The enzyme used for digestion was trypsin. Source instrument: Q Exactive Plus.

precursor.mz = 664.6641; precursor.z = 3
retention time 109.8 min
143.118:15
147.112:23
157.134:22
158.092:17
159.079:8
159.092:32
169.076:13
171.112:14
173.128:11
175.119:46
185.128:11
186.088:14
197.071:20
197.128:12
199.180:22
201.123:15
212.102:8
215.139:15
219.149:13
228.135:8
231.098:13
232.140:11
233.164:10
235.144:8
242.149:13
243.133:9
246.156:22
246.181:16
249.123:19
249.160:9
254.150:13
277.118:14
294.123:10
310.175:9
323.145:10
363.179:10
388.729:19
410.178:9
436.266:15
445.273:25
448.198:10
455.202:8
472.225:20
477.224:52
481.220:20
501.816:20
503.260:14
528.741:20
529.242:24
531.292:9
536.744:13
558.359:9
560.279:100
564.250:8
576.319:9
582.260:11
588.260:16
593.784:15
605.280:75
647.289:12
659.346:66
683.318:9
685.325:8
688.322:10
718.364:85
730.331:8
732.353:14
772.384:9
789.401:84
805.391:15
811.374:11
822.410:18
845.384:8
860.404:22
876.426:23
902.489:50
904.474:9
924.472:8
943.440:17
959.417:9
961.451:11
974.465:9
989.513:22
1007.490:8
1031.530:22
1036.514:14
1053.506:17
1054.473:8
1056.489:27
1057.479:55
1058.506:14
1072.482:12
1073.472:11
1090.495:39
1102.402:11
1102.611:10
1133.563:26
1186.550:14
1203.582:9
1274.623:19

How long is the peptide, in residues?
Length: 17 residues.

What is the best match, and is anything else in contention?
1. FYHGLNQTELALQNMGR [0.99]

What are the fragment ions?
718.364  y6+
789.401  y7+
605.280  y5+
477.224  y4+
902.489  y8+
175.119  y1+
1090.495  b9+
860.404  b7+
1031.530  y9+
472.225  b8-H2O++
1274.623  b11+
943.440  b8-H2O+
158.092  y1-NH3+
588.260  y5-NH3+
593.784  b10-NH3++
1186.550  b10-NH3+
732.353  b6+
536.744  b9-H2O++
1072.482  b9-H2O+
1073.472  b9-NH3+
232.140  y2+
961.451  b8+
363.179  y3+
448.198  b3+
772.384  y7-NH3+
1203.582  b10+